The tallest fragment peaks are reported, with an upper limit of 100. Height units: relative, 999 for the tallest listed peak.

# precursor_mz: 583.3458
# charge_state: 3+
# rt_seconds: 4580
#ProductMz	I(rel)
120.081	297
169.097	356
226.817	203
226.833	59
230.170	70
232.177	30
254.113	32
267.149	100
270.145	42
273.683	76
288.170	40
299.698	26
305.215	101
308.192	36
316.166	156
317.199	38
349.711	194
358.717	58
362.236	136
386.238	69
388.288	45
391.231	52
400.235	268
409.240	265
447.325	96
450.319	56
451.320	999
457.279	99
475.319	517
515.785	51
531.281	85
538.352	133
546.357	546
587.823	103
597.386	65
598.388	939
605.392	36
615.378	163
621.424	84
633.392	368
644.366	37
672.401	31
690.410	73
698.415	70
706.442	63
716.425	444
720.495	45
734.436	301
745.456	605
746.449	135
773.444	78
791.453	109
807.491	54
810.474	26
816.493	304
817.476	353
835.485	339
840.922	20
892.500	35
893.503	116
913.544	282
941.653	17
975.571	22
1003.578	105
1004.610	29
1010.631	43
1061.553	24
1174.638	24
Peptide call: [+304.2071]-GIASTTPAFFK[+304.2071] (confidence 99%)
Modified residues: a TMTpro tag on the N-terminus and a TMTpro tag on K11; Formula: C70[13C]14H132N14[15N]4O21; Calculated mass: 1747.0166 Da; Error: -0.6 ppm; Matched intensity: 74%; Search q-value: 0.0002; Order taken from the database: none
Peak labels: 120.081 [immonium F], 169.097 [internal PA], 270.145 [internal TPA], 299.698 [y(2)++], 305.215 [cleaved tag], 316.166 [internal PAF], 362.236 [b(1)+], 400.235 [y(4)-NH3++], 447.325 [a(2)+], 451.320 [y(1)+], 457.279 [y(5)++], 475.319 [b(2)+], 546.357 [b(3)+], 598.388 [y(2)+], 605.392 [a(4)+], 615.378 [b(4)-H2O+], 633.392 [b(4)+], 706.442 [a(5)+], 716.425 [b(5)-H2O+], 734.436 [b(5)+], 745.456 [y(3)+], 807.491 [a(6)+], 816.493 [y(4)+], 817.476 [b(6)-H2O+], 835.485 [b(6)+], 913.544 [y(5)+], 1003.578 [b(8)+]

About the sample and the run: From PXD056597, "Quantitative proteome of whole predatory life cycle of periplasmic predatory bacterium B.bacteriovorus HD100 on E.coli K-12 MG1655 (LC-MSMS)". The sample is from Bdellovibrio bacteriovorus HD100. Conditions of this sample: strain: HD100 and K-12 MG1655; material: cell pellet; genotype: wild type; medium: Ca/HEPES buffer. The enzyme used for digestion was trypsin. The experiment used Orbitrap Fusion Lumos as its mass spectrometer.